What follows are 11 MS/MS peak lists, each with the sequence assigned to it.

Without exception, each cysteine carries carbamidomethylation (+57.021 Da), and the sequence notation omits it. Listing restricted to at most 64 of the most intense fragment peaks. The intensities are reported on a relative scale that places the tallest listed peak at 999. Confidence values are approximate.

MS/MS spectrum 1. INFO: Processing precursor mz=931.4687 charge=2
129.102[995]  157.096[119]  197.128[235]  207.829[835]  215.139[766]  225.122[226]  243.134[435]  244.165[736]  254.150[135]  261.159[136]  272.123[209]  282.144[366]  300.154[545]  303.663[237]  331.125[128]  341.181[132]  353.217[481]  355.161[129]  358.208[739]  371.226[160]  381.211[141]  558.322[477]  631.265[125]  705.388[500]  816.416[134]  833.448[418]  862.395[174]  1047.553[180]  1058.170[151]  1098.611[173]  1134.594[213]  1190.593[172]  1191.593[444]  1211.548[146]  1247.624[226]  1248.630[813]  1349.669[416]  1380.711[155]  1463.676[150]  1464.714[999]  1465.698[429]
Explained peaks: y1-H2O at 129.102, a2 at 215.139, y3 at 358.208, y2 at 244.165, b3 at 300.154, y6 at 705.388, y5 at 558.322, b2 at 243.134, y7 at 833.448, b3-H2O at 282.144, b2-H2O at 225.122, y12 at 1247.624, int GVD at 272.123, b4-H2O at 381.211, y7-NH3 at 816.416, y3-NH3 at 341.181, int DTGG at 331.125, int GV at 157.096
Sequence: EIGVDTGGSNVQFSINPK
Posterior probability: 0.90

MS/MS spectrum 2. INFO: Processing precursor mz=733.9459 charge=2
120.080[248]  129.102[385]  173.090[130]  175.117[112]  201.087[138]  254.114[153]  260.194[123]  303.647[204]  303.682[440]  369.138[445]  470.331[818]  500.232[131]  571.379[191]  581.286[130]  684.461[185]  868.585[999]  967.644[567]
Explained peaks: y8 at 868.585, y4 at 470.331, y9 at 967.644, b4-H2O at 369.138, y1-H2O at 129.102, y5 at 571.379, y6 at 684.461, b3-H2O at 254.114, b2 at 201.087, b5 at 500.232, a2 at 173.090, b6-H2O at 581.286, y2 at 260.194
Sequence: EAADLVALLTPIIK
Posterior probability: 0.99

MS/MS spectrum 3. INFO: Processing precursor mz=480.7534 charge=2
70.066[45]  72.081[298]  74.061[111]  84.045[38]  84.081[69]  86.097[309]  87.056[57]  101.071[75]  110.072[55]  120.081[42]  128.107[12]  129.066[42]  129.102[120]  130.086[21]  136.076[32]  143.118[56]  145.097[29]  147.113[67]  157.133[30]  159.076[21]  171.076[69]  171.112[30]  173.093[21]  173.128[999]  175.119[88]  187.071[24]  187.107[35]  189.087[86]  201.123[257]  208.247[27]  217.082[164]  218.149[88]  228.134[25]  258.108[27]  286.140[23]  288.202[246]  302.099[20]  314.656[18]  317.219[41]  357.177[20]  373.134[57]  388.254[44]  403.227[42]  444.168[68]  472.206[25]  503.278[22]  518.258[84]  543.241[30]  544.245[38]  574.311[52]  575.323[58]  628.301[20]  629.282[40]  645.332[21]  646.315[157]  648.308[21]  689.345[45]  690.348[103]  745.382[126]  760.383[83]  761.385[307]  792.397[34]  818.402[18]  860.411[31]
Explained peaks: a2 at 173.128, L/I immonium at 86.097, V immonium at 72.081, b2 at 201.123, y1-H2O at 129.102, y2 at 218.149, y8 at 760.383, K-NH3 immonium at 84.081, y1 at 147.113, int ADAD at 373.134, int AV-CO at 143.118, y7 at 689.345, y4 at 388.254, y3 at 317.219, int AV at 171.112, int ADA at 258.108, int AD at 187.071, int DAV at 286.140, y5 at 503.278, y1-NH3 at 130.086, int AD-CO at 159.076, int DAD at 302.099, int ADAV at 357.177
Sequence: SLADADAVAK
Posterior probability: 0.99

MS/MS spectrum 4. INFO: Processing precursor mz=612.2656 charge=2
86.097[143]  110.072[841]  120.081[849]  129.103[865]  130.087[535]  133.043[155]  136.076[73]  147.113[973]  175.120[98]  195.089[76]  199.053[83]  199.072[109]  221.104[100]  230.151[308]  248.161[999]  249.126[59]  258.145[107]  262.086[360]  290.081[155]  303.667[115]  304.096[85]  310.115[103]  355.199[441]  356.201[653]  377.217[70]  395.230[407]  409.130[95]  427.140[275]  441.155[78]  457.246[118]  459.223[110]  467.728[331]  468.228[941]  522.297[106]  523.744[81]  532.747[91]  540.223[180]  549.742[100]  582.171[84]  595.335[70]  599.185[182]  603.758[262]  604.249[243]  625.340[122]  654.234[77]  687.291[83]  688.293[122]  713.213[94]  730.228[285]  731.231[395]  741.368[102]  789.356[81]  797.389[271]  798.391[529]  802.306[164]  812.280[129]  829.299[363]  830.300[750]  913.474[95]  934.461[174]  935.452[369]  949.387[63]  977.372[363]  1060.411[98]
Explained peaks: y2 at 248.161, y1 at 147.113, y1-H2O at 129.103, F immonium at 120.081, H immonium at 110.072, y1-NH3 at 130.087, y3 at 395.230, b7 at 829.299, a2 at 262.086, y8^2 at 467.728, y2-H2O at 230.151, b6 at 730.228, b3 at 427.140, y7 at 797.389, b5 at 599.185, a1 at 133.043, b2 at 290.081, y5 at 625.340, int HGD at 310.115, b3-H2O at 409.130, int GDM at 304.096, int HGDM at 441.155, int HG at 195.089, y3-H2O at 377.217, int FT at 249.126
Sequence: CEHGDMVFTK
Posterior probability: 0.99

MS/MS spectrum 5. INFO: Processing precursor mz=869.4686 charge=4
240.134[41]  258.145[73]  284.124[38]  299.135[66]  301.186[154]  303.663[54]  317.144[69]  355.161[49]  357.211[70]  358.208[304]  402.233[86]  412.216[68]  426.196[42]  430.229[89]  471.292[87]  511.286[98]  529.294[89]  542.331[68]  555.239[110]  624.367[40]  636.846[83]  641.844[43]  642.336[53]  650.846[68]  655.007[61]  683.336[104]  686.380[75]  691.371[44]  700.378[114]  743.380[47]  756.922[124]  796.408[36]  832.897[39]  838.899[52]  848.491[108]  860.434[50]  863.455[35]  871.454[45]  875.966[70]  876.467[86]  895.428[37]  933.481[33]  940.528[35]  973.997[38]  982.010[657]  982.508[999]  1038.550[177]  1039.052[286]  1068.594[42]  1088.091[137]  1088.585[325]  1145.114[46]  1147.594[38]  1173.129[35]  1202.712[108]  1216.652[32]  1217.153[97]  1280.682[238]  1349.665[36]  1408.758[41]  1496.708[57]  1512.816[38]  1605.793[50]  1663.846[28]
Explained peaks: y20^2 M+1 at 982.508, y20^2 at 982.010, y22^2 M+1 at 1088.585, y4 at 358.208, y21^2 M+1 at 1039.052, y13 at 1280.682, y21^2 at 1038.550, y3 at 301.186, y22^2 at 1088.091, b14^2 at 756.922, b13^2 at 700.378, int PDAAAE at 555.239, y5 at 471.292, y18^2 M+1 at 876.467, int TKTA at 402.233, int EK at 258.145, y18^2 at 875.966, int SGIV at 357.211, int TASG at 317.144, y6 at 542.331, b12^2 at 650.846, y20^3 at 655.007, b12-NH3^2 at 642.336, int PDAA at 355.161, b7 at 871.454, b13-H2O^2 at 691.371, b12-H2O^2 at 641.844, y11 at 1068.594, int PDAAA at 426.196, y14 at 1408.758, int EK-H2O at 240.134, b14 at 1512.816, int PDA at 284.124, y16-NH3^2 at 796.408, y24^2 at 1173.129, y10 at 940.528, y19^2 at 933.481, y25^2 at 1216.652
Sequence: RLDQETKTASGIVIPDAAAEKPDQGEVLAIGPGK
Posterior probability: 0.99

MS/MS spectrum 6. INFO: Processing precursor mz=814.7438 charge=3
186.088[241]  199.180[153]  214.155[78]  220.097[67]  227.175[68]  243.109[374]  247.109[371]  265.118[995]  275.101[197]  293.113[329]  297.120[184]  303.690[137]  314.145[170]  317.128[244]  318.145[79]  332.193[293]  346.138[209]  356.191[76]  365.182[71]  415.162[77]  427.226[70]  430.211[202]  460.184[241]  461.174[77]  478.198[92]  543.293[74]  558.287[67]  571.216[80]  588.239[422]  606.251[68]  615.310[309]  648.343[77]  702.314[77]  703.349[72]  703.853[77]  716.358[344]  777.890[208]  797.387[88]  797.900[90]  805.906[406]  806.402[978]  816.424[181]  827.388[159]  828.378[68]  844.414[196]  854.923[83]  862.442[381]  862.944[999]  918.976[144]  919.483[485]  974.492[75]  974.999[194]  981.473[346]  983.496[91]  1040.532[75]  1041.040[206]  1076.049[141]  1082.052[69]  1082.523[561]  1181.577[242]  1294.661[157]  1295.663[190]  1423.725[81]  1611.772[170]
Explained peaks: a2 at 265.118, y10 at 1082.523, b5-H2O at 588.239, y15^2 at 805.906, y16^2 at 862.442, int NQ at 243.109, y9 at 981.473, y7 at 716.358, b2 at 293.113, y6 at 615.310, y3 at 332.193, int GMQ at 317.128, y11 at 1181.577, int AN at 186.088, b4-H2O at 460.184, b3-H2O at 346.138, int LGMQ at 430.211, b2-H2O at 275.101, y8 at 844.414, y12 M+1 at 1295.663, int ANQ at 314.145, y8-NH3 at 827.388, y12 at 1294.661, int IL-CO at 199.180, y17^2 at 918.976, b4 at 478.198, y15-NH3^2 at 797.387, b15-H2O^2 at 854.923, y13-NH3^2 M+1 at 703.853, b6-NH3 at 702.314, int NQI at 356.191, y18-NH3^2 at 974.492, y13-NH3^2 at 703.349, int ANQI at 427.226, int IL at 227.175, b5 at 606.251, y5 at 558.287
Sequence: EYANQILGMQLVTHQTGPEGQK
Posterior probability: 0.99

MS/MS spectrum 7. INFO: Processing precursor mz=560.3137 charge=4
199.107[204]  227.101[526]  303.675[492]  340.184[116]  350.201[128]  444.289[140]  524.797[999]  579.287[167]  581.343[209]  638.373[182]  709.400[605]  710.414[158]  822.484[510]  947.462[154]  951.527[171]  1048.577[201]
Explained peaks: y10^2 at 524.797, y7 at 709.400, int PE at 227.101, y8 at 822.484, y5 at 581.343, int PE-CO at 199.107, y10 at 1048.577, y6 at 638.373, y9 at 951.527, b5 at 579.287, b9-NH3 at 947.462, y4 at 444.289, y10^3 at 350.201, int LPE at 340.184
Sequence: NVDHILNGTLLPEIAGHVLGR
Posterior probability: 0.90

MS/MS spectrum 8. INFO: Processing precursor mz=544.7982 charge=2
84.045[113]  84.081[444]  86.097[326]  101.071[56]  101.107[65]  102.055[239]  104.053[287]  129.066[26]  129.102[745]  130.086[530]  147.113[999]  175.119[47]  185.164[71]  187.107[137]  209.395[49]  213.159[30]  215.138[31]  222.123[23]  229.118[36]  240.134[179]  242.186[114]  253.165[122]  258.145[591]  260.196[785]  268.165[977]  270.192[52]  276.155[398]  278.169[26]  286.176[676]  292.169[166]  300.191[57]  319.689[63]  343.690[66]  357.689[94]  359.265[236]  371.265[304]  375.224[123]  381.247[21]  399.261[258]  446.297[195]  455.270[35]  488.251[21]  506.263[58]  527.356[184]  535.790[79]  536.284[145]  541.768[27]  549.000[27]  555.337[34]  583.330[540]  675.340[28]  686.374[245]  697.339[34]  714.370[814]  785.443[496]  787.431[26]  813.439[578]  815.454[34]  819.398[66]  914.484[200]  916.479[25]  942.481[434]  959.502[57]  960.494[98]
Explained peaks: y1 at 147.113, b6 at 714.370, y1-H2O at 129.102, y2-H2O at 258.145, b7 at 813.439, b5 at 583.330, y1-NH3 at 130.086, a7 at 785.443, K-NH3 immonium at 84.081, b8 at 942.481, y2 at 276.155, L/I immonium at 86.097, M immonium at 104.053, a6 at 686.374, E immonium at 102.055, a8 at 914.484, b5^2 at 292.169, precursor-NH3^2 at 536.284, y3 at 375.224, b2-NH3 at 253.165, E-H2O immonium at 84.045, b6^2 at 357.689, precursor-H2O^2 at 535.790, y7 at 819.398, K immonium at 101.107, y4 at 506.263, Q immonium at 101.071, b2 at 270.192, int VE at 229.118, b4 at 455.270, b6-NH3 at 697.339, a5 at 555.337, y8^2 at 488.251
Sequence: IRNAQMVEK
Posterior probability: 0.99

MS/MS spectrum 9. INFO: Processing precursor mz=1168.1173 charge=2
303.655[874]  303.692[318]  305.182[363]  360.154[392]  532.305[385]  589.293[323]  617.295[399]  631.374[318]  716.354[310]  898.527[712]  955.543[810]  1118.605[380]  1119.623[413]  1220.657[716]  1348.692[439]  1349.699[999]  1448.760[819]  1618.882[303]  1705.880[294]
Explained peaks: y10 at 955.543, y9 at 898.527, y13 at 1348.692, int PDF at 360.154, y5 at 532.305, y11 at 1118.605, y3 at 305.182, y6 at 631.374
Sequence: TGIPDFSGLVETYGPAVVNISAK
Posterior probability: 0.90

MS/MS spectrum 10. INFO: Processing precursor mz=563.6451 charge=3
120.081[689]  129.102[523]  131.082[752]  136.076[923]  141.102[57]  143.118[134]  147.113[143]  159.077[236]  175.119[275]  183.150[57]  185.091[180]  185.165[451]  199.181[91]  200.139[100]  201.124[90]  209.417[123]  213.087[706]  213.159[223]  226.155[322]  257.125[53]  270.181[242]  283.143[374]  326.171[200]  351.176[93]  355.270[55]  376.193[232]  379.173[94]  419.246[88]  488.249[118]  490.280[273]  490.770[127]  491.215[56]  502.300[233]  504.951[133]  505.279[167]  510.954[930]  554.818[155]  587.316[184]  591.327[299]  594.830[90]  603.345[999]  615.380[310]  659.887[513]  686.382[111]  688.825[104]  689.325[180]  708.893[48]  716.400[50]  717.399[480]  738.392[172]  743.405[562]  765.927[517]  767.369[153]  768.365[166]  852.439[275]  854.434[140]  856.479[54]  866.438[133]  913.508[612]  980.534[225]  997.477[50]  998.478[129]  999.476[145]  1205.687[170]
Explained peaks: y10^2 at 603.345, y13^3 at 510.954, a2 at 131.082, F immonium at 120.081, y13^2 at 765.927, y11^2 at 659.887, y12^2 at 717.399, y5 at 591.327, y7 at 852.439, y1 at 175.119, y4 at 490.280, b2 at 159.077, y8 at 980.534, int PDL at 326.171, y6 at 738.392, y10 at 1205.687, y9^2 at 554.818, y8^2 at 490.770, y10-NH3^2 at 594.830, y3 at 419.246, y12-NH3^2 at 708.893
Sequence: SAPDLPKKNFTAMLR
Posterior probability: 0.99
Probably mixed in: LVGIGVVSPER/2 at m/z 563.34, with b2 at 213.159, b3 at 270.181, y4 at 488.249, y5 at 587.316, y6 at 686.382, y7 at 743.405, y9 at 913.508

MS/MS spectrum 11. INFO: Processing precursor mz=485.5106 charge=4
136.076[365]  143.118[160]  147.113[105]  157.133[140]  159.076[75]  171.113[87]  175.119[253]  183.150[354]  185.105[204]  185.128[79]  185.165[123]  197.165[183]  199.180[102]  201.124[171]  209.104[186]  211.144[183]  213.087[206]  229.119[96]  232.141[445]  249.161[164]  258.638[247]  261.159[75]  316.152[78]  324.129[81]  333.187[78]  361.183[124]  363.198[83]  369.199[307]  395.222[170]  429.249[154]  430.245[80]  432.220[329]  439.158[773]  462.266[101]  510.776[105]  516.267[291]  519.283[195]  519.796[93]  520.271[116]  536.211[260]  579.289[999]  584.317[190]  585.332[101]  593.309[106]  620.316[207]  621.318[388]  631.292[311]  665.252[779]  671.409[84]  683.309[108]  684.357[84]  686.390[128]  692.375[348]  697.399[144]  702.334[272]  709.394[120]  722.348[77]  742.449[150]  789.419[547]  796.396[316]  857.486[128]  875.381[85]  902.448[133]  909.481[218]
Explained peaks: y2 at 232.141, y5 at 631.292, y3 at 369.199, y4 at 516.267, y6 at 702.334, y1 at 175.119, y4^2 at 258.638, y3^2 at 185.105, y8 at 902.448, b9-NH3^2 at 510.776, y5^2 at 316.152
Sequence: KIIERANPDLSADFHGR
Posterior probability: 0.90

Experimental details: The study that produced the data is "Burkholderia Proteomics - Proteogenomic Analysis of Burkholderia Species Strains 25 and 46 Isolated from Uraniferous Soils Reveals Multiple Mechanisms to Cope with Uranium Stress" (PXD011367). The biological material was derived from Burkholderia sp. H5.7(2011). Sample conditions: strain: SRS-46; genome: SAMN08567954; material: cells; treatment: uranyl nitrate; dose: 1000 µM uranium; time: 1 day; medium: 4 M medium with 0.04% yeast extract. Digestion protease: trypsin. Spectra were acquired on Q Exactive.